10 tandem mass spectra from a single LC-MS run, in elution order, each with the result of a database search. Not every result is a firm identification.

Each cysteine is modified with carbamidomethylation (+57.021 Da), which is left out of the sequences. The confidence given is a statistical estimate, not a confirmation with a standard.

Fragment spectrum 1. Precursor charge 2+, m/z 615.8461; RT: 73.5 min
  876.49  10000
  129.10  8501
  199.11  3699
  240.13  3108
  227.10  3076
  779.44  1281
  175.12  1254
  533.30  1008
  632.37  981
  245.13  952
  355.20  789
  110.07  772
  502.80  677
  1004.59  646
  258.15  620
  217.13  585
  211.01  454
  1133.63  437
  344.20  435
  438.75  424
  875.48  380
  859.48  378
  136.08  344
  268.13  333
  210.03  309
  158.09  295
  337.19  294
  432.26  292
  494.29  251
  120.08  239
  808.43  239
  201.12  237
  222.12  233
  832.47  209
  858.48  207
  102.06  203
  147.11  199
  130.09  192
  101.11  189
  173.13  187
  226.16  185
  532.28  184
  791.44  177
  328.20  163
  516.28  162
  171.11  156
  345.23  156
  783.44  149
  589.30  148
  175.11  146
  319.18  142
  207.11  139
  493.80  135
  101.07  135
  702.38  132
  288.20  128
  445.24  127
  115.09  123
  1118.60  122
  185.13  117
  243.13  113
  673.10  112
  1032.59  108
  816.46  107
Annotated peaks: none made
Peptide: unknown

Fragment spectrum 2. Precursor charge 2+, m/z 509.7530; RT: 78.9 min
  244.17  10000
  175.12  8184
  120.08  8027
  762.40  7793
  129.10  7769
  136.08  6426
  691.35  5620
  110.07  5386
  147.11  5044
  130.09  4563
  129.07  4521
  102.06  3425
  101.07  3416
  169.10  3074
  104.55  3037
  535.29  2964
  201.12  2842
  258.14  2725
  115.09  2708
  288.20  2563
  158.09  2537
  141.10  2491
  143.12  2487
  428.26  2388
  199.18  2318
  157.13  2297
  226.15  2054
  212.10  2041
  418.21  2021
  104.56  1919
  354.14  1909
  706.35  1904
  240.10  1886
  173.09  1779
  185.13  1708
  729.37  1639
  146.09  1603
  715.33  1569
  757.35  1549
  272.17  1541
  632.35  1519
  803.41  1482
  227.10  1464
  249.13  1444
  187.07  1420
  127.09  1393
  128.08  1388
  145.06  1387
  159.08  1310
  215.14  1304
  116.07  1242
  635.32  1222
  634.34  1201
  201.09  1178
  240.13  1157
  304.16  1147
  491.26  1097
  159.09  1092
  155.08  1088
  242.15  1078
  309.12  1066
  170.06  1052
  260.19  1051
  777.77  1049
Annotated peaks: b2 145.06 | y1-NH3 158.09 | y1 175.12 | y2 288.20 | y5 635.32 | y6 706.35 | y7 803.41
Peptide: GSAPAMTDLR
Est. probability: 85%
Molecular formula: C41H71N13O15S
Calculated mass: 1017.4913 Da
Mass error: +0.1 ppm
Explained intensity: 11%
Stretches of unproven order: G1-S2, M6-D8
Probably co-isolated: SGLAGTMQVR/2 at m/z 510.27, with b3 258.14 | y5 634.34 | y6 691.35 | y7 762.40

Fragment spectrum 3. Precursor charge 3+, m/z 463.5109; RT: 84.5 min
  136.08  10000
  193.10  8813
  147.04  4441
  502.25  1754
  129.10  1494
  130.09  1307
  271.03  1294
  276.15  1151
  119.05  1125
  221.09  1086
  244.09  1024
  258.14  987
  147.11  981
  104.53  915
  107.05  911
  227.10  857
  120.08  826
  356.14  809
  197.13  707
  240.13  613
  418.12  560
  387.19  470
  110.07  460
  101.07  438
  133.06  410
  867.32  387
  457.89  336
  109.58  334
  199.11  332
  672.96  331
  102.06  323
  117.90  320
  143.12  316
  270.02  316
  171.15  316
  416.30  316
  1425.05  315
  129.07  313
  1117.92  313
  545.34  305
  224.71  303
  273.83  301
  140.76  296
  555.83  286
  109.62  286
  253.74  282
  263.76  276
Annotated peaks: none made
Peptide: unidentified

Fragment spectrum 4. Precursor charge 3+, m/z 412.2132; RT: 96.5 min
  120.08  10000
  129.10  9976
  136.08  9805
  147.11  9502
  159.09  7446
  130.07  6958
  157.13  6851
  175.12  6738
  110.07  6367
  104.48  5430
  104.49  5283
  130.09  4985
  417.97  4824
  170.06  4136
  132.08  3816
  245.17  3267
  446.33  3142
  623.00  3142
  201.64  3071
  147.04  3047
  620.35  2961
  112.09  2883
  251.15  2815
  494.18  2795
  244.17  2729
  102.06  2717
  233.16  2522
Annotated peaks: none made
Peptide: not identified

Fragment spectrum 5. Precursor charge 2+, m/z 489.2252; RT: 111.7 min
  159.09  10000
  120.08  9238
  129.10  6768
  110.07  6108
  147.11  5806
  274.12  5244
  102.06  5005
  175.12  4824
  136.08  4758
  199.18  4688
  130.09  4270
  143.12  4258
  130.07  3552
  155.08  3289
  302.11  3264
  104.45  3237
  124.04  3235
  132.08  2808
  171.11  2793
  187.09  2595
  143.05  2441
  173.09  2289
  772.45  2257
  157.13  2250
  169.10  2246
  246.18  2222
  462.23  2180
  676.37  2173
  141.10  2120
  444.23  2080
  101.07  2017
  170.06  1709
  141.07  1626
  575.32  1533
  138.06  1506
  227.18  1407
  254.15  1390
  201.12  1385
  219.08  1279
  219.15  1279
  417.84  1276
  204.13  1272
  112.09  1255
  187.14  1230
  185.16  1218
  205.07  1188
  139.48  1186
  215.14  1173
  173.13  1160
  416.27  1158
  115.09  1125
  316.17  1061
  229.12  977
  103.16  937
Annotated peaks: none made
Peptide: none found

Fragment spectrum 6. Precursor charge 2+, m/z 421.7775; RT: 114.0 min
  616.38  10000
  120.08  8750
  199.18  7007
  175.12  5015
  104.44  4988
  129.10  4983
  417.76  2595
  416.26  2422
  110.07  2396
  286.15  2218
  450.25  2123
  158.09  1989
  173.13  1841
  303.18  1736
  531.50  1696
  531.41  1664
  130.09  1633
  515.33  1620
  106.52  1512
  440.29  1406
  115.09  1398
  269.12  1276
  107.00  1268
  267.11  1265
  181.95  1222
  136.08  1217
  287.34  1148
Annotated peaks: none made
Peptide: no reliable match

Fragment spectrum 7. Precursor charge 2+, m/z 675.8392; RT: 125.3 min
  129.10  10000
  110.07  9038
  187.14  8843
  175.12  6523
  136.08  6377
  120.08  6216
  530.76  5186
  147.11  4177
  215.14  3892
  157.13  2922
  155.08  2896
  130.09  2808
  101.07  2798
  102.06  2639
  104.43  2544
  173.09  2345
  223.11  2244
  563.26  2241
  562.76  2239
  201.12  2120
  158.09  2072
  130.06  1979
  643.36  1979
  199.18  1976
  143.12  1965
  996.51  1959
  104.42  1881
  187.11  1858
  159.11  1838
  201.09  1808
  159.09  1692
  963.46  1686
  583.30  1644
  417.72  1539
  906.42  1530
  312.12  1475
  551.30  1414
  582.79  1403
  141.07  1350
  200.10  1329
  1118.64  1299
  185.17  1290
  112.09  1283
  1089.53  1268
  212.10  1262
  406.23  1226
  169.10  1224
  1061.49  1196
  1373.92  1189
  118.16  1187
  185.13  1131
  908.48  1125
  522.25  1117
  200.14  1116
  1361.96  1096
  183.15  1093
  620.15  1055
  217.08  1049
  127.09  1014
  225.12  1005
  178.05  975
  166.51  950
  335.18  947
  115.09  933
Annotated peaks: none made
Peptide: no reliable match

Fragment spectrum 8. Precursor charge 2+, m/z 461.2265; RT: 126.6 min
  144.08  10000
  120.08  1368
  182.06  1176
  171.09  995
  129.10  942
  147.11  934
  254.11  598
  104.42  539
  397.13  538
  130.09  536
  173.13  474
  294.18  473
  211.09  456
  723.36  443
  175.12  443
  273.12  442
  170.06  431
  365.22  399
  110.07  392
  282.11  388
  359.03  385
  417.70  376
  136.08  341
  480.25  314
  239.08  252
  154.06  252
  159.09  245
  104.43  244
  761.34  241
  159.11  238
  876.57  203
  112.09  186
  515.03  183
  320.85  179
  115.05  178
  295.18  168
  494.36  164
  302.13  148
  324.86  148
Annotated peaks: none made
Peptide: no confident match

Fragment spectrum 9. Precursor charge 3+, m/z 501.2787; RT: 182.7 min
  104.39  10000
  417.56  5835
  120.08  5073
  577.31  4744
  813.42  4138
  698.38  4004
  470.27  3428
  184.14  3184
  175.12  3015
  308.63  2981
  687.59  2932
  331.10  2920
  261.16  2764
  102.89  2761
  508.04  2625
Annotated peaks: y1 175.12 | b4 470.27 | y5 577.31 | b6 698.38
Peptide: ARLELDNLSALMR
Est. probability: 90%
Molecular formula: C63H112N20O20S
Calculated mass: 1500.8082 Da
Mass error: +4.0 ppm
Explained intensity: 25%
Stretches of unproven order: A1-E4, L5-D6, N7-L8, S9-M12

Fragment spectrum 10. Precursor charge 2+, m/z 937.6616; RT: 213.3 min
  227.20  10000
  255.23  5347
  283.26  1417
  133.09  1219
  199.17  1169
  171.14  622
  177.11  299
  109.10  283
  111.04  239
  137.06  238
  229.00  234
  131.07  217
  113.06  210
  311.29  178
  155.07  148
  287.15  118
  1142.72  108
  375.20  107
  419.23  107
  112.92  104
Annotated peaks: none made
Peptide: no confident match

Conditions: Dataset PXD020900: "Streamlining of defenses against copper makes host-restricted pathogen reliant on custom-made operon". The sample was prepared from Bordetella bronchiseptica. The study examines how Bordetella species cope with copper excess. Bacteria grown in Stainer-Scholte medium with or without 2 mM CuSO4 were analysed by shotgun proteomics of soluble and insoluble fractions to find copper-induced proteins. The digest was prepared with trypsin. MS used: Q Exactive.